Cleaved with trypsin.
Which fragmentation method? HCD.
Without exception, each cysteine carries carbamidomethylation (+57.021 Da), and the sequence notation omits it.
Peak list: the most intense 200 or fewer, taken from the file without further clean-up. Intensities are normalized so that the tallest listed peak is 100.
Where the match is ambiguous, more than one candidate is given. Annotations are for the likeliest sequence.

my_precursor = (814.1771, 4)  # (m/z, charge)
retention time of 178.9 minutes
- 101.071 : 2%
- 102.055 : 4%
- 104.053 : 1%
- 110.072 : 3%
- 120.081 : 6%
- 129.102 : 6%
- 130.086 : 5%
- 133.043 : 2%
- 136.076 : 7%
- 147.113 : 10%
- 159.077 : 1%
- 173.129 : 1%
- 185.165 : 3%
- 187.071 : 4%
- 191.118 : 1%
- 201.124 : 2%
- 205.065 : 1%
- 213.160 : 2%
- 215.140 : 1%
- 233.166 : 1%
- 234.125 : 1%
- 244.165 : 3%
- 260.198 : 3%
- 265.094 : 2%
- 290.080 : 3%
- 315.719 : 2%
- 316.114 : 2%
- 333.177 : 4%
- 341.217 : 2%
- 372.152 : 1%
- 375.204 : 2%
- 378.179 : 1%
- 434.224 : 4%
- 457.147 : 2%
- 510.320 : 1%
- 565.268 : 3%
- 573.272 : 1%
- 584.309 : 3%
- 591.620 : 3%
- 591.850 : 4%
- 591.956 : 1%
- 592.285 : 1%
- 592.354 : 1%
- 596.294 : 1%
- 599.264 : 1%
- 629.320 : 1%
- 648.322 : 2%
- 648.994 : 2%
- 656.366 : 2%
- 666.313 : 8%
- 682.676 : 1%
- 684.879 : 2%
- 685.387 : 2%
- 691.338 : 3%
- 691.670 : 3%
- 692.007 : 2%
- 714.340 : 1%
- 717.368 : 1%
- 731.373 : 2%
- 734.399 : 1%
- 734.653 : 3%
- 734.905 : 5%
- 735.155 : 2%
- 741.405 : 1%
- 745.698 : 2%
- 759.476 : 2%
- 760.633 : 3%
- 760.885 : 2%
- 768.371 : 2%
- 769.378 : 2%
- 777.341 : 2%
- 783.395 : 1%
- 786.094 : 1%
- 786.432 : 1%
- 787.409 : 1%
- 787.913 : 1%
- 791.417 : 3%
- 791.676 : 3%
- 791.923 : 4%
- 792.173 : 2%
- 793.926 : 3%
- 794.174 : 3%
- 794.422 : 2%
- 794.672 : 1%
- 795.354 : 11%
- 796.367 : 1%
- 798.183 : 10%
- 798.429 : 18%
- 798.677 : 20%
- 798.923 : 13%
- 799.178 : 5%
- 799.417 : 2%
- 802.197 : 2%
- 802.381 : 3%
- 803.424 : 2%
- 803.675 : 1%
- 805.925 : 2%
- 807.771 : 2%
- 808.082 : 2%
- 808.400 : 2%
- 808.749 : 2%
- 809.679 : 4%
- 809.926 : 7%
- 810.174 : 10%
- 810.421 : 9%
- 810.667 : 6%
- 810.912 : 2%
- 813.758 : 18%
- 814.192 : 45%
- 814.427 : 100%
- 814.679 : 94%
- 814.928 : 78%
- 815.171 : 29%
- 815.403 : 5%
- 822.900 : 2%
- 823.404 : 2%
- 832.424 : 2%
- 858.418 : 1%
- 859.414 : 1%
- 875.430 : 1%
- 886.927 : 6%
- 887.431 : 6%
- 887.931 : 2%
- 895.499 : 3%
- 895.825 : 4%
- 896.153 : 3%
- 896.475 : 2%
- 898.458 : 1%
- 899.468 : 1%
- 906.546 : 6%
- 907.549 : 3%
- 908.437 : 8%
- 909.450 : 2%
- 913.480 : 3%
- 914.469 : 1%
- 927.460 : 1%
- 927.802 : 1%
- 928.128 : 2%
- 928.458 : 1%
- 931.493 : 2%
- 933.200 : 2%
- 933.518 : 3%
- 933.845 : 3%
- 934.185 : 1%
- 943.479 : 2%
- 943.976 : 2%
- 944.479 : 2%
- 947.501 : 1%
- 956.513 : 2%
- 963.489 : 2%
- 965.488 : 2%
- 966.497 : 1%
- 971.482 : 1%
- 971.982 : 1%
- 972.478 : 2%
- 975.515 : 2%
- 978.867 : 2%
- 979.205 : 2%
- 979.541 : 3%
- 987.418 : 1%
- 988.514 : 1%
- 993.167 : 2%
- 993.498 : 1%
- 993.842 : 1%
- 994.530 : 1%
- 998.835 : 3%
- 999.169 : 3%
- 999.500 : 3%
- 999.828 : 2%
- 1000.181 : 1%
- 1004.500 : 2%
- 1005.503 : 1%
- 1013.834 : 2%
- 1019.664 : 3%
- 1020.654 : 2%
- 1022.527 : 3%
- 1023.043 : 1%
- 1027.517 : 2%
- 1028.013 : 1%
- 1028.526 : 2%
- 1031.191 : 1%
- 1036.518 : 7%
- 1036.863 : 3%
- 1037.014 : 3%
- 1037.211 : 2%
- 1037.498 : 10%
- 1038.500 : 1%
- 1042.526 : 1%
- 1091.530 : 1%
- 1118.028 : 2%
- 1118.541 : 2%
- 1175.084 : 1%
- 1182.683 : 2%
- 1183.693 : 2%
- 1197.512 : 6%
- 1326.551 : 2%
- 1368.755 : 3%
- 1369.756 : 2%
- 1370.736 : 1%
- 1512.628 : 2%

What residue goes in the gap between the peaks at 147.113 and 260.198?
The interval measures 113.085 and matches leucine or isoleucine (L/I), residue mass 113.084.

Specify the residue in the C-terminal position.
That is lysine (K).

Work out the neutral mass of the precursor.
Applying (m/z − 1.00728) × 4 yields 3252.679 Da.

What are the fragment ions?
y1 147.113; y2 260.198; y5++ 315.719; y6 759.476; y7 906.546; y8++ 510.320; y9 1182.683; y9++ 591.850; y10++ 656.366; y11 1368.755; y11++ 684.879; y18++ 975.515; y21+++ 786.094; y24+++ 895.499; y25+++ 933.200; y26+++ 978.867; b2 205.065; b4 457.147; b10++ 596.294; b15++ 822.900; b16++ 858.418; b17++ 886.927; b17+++ 591.620; b18++ 943.479; b18+++ 629.320; b19++ 971.982; b19+++ 648.322; b20++ 1036.518; b20+++ 691.338; b21++ 1118.028; b21+++ 745.698; b22+++ 783.395; b23+++ 832.424; b24+++ 875.430; b25+++ 927.460; b27+++ 998.835; y1-H2O 129.102; y1-NH3 130.086; y19-H2O++ 1023.043; b20-H2O++ 1027.517; prec-H2O++++ 809.679; prec-NH3++++ 809.926; immonium E 102.055; immonium M 104.053; immonium H 110.072; immonium F 120.081; immonium Y 136.076; b17+++ M+1 591.956; b17+++ M+2 592.285; y9++ M+1 592.354; y11++ M+1 685.387; b20+++ M+1 691.670; b20+++ M+2 692.007; y21+++ M+1 786.432; prec-NH3++++ M+1 810.174; prec-NH3++++ M+2 810.421; prec-NH3++++ M+3 810.667; b15++ M+1 823.404; b17++ M+1 887.431; b17++ M+2 887.931; y7 M+1 907.549; b25+++ M+1 927.802; b18++ M+1 943.976; b18++ M+2 944.479; b19++ M+1 972.478; y26+++ M+1 979.205; y26+++ M+2 979.541; b27+++ M+1 999.169; b27+++ M+2 999.500; b27+++ M+3 999.828; b20-H2O++ M+1 1028.013; b20++ M+1 1037.014; y9 M+1 1183.693; y11 M+1 1369.756

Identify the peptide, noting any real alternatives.
1) M[+15.9949]GDHLTNLHRLGGPEAGLGEYLFERLTLK (99%)